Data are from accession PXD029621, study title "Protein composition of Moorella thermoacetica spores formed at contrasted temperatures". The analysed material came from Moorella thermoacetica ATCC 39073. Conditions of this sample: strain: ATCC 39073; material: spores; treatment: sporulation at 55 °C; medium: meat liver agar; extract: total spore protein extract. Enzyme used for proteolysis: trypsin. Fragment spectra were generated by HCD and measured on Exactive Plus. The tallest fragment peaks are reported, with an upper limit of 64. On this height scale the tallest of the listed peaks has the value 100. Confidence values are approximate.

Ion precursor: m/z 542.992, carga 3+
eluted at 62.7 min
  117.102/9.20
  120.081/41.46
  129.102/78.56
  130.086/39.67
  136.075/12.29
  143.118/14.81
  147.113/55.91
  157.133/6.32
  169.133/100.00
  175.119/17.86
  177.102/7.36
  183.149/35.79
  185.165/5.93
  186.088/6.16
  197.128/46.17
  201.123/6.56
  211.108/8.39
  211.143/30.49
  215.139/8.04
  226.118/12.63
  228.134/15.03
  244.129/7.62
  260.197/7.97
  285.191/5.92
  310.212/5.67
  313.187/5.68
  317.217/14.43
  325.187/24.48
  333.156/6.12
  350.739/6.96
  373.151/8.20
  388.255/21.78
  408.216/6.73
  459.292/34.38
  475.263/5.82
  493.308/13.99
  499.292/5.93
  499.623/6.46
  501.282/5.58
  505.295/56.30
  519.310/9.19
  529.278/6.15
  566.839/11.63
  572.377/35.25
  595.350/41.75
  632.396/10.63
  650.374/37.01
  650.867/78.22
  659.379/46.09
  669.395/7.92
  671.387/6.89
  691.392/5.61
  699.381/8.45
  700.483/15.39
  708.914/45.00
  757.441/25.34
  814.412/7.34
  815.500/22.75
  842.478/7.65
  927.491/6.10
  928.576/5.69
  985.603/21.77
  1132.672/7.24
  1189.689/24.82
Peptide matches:
#1 LPVQGFGLDKLAAGIK [high]
PTMs: none
Monoisotopic mass: 1625.9505 Da
Matched intensity: 83%
Cleavages seen: 15 of 15
Explained peaks: [(120.08, "immonium F"), (129.10, "y1-H2O"), (130.09, "y1-NH3"), (147.11, "y1"), (169.13, "int. PV-CO"), (183.15, "a2"), (186.09, "int. QG"), (197.13, "int. PV"), (211.14, "b2"), (228.13, "int. VQ"), (244.13, "int. DK"), (260.20, "y2"), (310.21, "b3"), (313.19, "int. LAAG"), (317.22, "y3"), (325.19, "int. PVQ"), (333.16, "int. QGF"), (350.74, "y7²⁺"), (388.26, "y4"), (459.29, "y5"), (493.31, "y10²⁺"), (505.30, "y15³⁺"), (529.28, "int. PVQGF"), (566.84, "y11²⁺"), (572.38, "y6"), (595.35, "y12²⁺"), (650.37, "y13-H2O²⁺"), (650.87, "y13-NH3²⁺"), (659.38, "y13²⁺"), (671.39, "a7"), (699.38, "b7"), (708.91, "y14²⁺"), (757.44, "y15²⁺"), (815.50, "y8"), (927.49, "b9"), (928.58, "y9"), (985.60, "y10"), (1132.67, "y11"), (1189.69, "y12")]